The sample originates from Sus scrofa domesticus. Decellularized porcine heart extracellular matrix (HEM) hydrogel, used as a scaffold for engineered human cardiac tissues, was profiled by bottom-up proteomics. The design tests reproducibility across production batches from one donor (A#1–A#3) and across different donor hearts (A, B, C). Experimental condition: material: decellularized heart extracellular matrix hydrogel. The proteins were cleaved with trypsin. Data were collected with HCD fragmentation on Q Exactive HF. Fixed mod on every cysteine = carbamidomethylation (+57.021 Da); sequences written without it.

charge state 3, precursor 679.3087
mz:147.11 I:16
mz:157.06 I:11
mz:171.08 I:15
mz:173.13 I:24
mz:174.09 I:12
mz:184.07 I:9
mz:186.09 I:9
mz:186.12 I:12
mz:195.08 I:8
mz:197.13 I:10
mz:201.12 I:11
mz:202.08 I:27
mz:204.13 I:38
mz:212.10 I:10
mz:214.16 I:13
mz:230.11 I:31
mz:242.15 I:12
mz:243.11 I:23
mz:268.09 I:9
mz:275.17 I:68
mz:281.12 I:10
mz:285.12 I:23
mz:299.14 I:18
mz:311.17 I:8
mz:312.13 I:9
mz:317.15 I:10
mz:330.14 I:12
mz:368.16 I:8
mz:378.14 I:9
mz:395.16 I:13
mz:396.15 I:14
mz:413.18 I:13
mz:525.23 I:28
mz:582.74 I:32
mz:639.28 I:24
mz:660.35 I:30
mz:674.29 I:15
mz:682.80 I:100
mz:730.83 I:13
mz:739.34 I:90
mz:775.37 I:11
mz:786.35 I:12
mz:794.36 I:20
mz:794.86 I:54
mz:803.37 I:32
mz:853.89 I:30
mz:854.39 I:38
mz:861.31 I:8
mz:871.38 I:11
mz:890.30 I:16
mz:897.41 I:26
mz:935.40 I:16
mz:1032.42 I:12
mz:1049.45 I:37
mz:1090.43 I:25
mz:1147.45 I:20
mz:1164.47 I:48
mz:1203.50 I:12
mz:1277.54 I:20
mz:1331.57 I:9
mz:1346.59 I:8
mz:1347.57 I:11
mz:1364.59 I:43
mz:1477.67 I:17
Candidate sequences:
  GANSTQLSIDNCDRNDAGK (prob. 0.99)
Modified residues: only the fixed ones
Formula: C78H130N28O34S
Calculated mass: 2034.9025 Da
Share of listed intensity explained: 82%
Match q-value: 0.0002
Measured neutral mass: 2034.904 Da
Residues whose order the peaks leave open: G1-N3, R14-D16
Ions assigned:
mz:147.11 I:16 id:y(1)
mz:157.06 I:11 id:?
mz:171.08 I:15 id:?
mz:173.13 I:24 id:internal LS-28
mz:174.09 I:12 id:internal NS-28
mz:184.07 I:9 id:internal NS-18
mz:186.09 I:9 id:internal AN
mz:186.12 I:12 id:y(2)-18
mz:195.08 I:8 id:?
mz:197.13 I:10 id:?
mz:201.12 I:11 id:internal LS
mz:202.08 I:27 id:internal NS
mz:204.13 I:38 id:y(2)
mz:212.10 I:10 id:internal TQ-18
mz:214.16 I:13 id:internal QL-28
mz:230.11 I:31 id:internal TQ
mz:242.15 I:12 id:internal QL
mz:243.11 I:23 id:b(3)
mz:268.09 I:9 id:?
mz:275.17 I:68 id:y(3)
mz:281.12 I:10 id:?
mz:285.12 I:23 id:?
mz:299.14 I:18 id:internal STQ-18
mz:311.17 I:8 id:?
mz:312.13 I:9 id:b(4)-18
mz:317.15 I:10 id:internal STQ
mz:330.14 I:12 id:b(4)
mz:368.16 I:8 id:?
mz:378.14 I:9 id:?
mz:395.16 I:13 id:?
mz:396.15 I:14 id:?
mz:413.18 I:13 id:b(5)-18
mz:525.23 I:28 id:y(9)(2+)
mz:582.74 I:32 id:y(10)(2+)
mz:639.28 I:24 id:y(11)(2+)
mz:660.35 I:30 id:y(6)
mz:674.29 I:15 id:y(12)-17(2+)
mz:682.80 I:100 id:y(12)(2+)
mz:730.83 I:13 id:y(13)-17(2+)
mz:739.34 I:90 id:y(13)(2+)
mz:775.37 I:11 id:y(7)
mz:786.35 I:12 id:?
mz:794.36 I:20 id:y(14)-18(2+)
mz:794.86 I:54 id:y(14)-17(2+)
mz:803.37 I:32 id:y(14)(2+)
mz:853.89 I:30 id:y(15)(2+)
mz:854.39 I:38 id:y(15)(2+) isotope
mz:861.31 I:8 id:?
mz:871.38 I:11 id:?
mz:890.30 I:16 id:?
mz:897.41 I:26 id:y(16)(2+)
mz:935.40 I:16 id:y(8)
mz:1032.42 I:12 id:y(9)-17
mz:1049.45 I:37 id:y(9)
mz:1090.43 I:25 id:?
mz:1147.45 I:20 id:y(10)-17
mz:1164.47 I:48 id:y(10)
mz:1203.50 I:12 id:?
mz:1277.54 I:20 id:?
mz:1331.57 I:9 id:?
mz:1346.59 I:8 id:y(12)-18
mz:1347.57 I:11 id:y(12)-17
mz:1364.59 I:43 id:y(12)
mz:1477.67 I:17 id:y(13)